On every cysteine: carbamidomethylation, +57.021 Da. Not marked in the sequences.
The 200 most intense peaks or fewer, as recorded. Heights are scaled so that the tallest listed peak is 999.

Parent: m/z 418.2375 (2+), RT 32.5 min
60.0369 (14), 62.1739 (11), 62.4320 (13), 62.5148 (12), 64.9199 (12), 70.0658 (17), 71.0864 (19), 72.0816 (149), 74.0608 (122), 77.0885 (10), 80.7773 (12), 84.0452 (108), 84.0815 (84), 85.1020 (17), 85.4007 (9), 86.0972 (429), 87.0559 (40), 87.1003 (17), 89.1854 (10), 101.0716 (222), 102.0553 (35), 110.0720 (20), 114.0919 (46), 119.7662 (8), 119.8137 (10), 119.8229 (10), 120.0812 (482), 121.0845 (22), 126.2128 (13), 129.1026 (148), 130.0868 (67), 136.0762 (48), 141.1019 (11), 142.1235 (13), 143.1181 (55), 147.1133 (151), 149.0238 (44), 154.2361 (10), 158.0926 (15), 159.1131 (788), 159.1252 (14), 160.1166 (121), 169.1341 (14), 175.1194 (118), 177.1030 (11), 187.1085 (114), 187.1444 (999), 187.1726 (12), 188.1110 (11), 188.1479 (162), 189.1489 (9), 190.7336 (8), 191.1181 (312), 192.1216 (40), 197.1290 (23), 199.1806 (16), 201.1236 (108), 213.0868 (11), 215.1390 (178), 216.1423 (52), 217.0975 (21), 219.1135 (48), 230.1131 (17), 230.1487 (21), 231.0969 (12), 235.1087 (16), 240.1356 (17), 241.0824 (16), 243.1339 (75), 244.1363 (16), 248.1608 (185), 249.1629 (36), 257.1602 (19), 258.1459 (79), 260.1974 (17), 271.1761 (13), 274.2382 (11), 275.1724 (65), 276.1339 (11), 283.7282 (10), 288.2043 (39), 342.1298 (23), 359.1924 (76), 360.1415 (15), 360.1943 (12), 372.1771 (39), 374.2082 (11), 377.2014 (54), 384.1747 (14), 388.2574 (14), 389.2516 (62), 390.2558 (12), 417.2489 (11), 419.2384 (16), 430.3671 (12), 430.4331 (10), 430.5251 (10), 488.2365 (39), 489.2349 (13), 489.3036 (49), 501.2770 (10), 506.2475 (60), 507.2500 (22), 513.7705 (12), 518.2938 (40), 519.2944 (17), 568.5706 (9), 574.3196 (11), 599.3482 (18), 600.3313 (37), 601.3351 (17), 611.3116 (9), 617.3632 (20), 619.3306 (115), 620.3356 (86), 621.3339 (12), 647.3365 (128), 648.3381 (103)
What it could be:
1. AFQTIQK, 95%
Modified residues: none
Chemical formula: C38H62N10O11
Calculated mass: 834.4600 Da
Matched intensity: 34%
From protein: Protein clueless (clu, A1ZAB5)
Protein positions: 385-391
Measured neutral mass: 834.460 Da
Fragment assignments: 120.0812 F immonium, 86.0972 L/I immonium, 191.1181 a2, 101.0716 Q immonium, 147.1133 y1, 129.1026 y1-H2O, 74.0608 T immonium, 84.0452 Q-NH3 immonium, 84.0815 K-NH3 immonium, 258.1459 y2-NH3, 130.0868 y1-NH3, 275.1724 y2, 489.3036 y4, 219.1135 b2, 192.1216 a2 13C, 600.3313 y5-NH3, 121.0845 F immonium 13C, 617.3632 y5, 257.1602 y2-H2O, 599.3482 y5-H2O, 601.3351 y5-NH3 13C, 87.1003 L/I immonium 13C, 388.2574 y3, 374.2082 y6-NH3++

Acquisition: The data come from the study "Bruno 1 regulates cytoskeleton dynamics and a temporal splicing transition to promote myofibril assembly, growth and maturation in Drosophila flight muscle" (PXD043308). The sample was sourced from Drosophila melanogaster. For digestion, trypsin was used. The instrument in this experiment was Q Exactive HF; ions were fragmented by HCD.